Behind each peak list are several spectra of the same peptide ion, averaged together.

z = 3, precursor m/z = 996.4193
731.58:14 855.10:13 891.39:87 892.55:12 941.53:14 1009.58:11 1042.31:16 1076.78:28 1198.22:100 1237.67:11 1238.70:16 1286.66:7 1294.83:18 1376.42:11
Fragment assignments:
* 731.58 = y12-18^2+
* 891.39 = y22-98^3+
* 941.53 = b16-98^2+
* 1042.31 = y17^2+
* 1076.78 = y18-98^2+
* 1198.22 = y20-98^2+
* 1237.67 = y10
* 1294.83 = y21-18^2+
* 1376.42 = y22-18^2+ or y22-17^2+
Putative peptide: SMYLNES[Phospho]LEDDMKNNDYDNKINNK (35%); alternatively S[Phospho]MYLNESLEDDMKNNDYDNKINNK (15%)

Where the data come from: The sample is from Plasmodium falciparum. Fragmentation technique: CID. Fragment m/z values are accurate only to about 0.5.